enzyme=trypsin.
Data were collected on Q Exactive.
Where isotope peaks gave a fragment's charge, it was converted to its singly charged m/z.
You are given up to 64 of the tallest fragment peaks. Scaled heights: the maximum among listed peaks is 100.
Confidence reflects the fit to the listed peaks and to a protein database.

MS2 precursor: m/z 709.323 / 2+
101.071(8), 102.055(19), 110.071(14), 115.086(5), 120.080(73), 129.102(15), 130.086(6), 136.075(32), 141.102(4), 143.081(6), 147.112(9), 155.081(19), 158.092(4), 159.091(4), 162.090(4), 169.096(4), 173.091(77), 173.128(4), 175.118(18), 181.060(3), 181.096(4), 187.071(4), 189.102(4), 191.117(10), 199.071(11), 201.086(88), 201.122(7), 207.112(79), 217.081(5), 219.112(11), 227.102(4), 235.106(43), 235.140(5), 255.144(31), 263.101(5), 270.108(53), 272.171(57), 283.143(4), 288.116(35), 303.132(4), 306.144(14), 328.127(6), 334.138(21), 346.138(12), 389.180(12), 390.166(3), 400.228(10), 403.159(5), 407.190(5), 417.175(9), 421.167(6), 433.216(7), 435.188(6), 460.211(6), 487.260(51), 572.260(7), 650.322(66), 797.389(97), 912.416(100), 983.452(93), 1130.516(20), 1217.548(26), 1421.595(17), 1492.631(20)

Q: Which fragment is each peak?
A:
y1	175.12
y2	272.17
y3	400.23
y4	487.26
y5	650.32
y6	797.39
y7	912.42
y8	983.45
y9	1130.52
y10	1217.55
b2	201.09
b3	288.12
b4	435.19
y1-NH3	158.09
y2-NH3	255.14
b3-H2O	270.11
b4-H2O	417.18
a2	173.09
a4	407.19
internal-AD	187.07
internal-FA-CO	191.12
internal-ES-H2O	199.07
internal-SF-CO	207.11
internal-ES	217.08
internal-FA	219.11
internal-SF	235.11
internal-DF	263.10
internal-SFA	306.14
internal-FAD	334.14
internal-SFAD	421.17
immonium Q	101.07
immonium E	102.06
immonium F	120.08
immonium Y	136.08

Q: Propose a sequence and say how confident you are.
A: AESFADFYSQPR (confidence 99%)

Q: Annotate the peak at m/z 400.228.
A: The ion observed at m/z 400.228 is y3. It represents the last 3 residues (QPR), charge 1+.

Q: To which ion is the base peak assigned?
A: Peak at m/z 912.416, assigned y7: the last 7 residues (DFYSQPR), charge 1+.